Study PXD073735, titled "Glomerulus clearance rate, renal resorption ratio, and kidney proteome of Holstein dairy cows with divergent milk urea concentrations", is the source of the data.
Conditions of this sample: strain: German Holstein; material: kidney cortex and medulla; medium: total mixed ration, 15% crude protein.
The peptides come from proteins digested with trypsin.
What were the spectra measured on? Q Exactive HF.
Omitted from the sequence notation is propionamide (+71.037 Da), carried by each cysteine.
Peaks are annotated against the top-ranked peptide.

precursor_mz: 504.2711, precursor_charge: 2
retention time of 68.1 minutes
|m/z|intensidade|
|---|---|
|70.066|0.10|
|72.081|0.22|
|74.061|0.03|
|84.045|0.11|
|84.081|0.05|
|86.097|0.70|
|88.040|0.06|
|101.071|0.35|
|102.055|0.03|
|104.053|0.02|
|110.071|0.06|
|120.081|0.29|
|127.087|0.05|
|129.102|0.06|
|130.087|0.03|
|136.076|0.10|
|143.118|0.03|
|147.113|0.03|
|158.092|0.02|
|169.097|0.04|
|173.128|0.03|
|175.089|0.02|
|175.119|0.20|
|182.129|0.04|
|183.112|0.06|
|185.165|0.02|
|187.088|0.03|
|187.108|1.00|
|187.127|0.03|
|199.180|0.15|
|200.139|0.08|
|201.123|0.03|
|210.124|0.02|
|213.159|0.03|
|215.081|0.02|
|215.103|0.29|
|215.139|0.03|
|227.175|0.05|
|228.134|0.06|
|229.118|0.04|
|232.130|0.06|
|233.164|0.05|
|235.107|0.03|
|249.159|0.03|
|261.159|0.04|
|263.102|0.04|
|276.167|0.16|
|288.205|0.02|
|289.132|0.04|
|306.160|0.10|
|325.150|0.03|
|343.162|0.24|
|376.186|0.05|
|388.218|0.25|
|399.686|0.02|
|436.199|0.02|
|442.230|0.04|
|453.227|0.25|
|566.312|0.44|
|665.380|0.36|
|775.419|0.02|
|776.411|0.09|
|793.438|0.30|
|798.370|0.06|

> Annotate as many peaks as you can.
imm. V = 72.08 | imm. Q-NH3 = 84.05 | imm. L/I = 86.10 | a1 = 88.04 | imm. Q = 101.07 | imm. M = 104.05 | imm. F = 120.08 | y1-NH3 = 158.09 | y1 = 175.12 | internal VL-CO = 185.17 | a2 = 187.11 | internal VQ-CO = 200.14 | internal VL = 213.16 | b2 = 215.10 | internal VQ = 228.13 | internal LF-CO = 233.16 | internal LF = 261.16 | y2-NH3 = 289.13 | y2 = 306.16 | b3-H2O = 325.15 | b3 = 343.16 | y3-NH3 = 436.20 | b4 = 442.23 | y3 = 453.23 | y4 = 566.31 | y5 = 665.38 | y6-NH3 = 776.41 | y6 = 793.44

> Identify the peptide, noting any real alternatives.
DVQVLFMR
Confidence in the match: secure

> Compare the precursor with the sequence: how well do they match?
Referenced to the computed m/z of 504.2708, the error is +0.7 ppm.

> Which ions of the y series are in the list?
y1, y2, y3, y4, y5 and y6.

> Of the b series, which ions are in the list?
b2, b3 and b4.

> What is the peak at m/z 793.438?
m/z: 793.438 | Ion: y6 | Description: the last 6 residues (QVLFMR), charge 1+